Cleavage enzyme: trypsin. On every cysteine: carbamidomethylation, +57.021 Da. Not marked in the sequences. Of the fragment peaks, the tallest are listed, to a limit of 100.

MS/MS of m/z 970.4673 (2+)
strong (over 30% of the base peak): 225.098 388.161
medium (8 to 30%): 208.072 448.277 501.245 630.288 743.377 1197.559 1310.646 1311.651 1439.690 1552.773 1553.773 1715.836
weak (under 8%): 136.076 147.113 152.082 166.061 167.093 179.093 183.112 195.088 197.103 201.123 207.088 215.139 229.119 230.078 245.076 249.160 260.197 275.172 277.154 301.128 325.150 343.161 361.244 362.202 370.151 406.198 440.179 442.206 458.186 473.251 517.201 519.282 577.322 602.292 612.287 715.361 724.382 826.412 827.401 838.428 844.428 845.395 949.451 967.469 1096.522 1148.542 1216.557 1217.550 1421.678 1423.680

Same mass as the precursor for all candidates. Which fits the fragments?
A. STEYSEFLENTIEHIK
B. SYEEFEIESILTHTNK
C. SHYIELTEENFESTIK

C, peptide SHYIELTEENFESTIK.

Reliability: near certain, 99%
Explained peaks: 225.098 (b2); 388.161 (b3); 1439.690 (y12); 630.288 (b5); 1197.559 (y10); 1553.773 (y13 M+1); 1715.836 (y14); 501.245 (b4); 1552.773 (y13); 1311.651 (y11 M+1); 1310.646 (y11); 448.277 (y4); 743.377 (b6); 370.151 (b3-H2O); 1096.522 (y9); 197.103 (a2); 967.469 (y8); 147.113 (y1); 838.428 (y7); 577.322 (y5); 207.088 (b2-H2O); 724.382 (y6); 361.244 (y3); 260.197 (y2); 473.251 (a4); 1421.678 (y12-H2O); 301.128 (internal-HY); 277.154 (internal-YI); 249.160 (internal-YI-CO); 1217.550 (b10 M+1); 826.412 (b7-H2O); 406.198 (internal-YIE); 1216.557 (b10); 602.292 (a5); 136.076 (Imm-Y); 215.139 (internal-LT); 519.282 (internal-YIEL)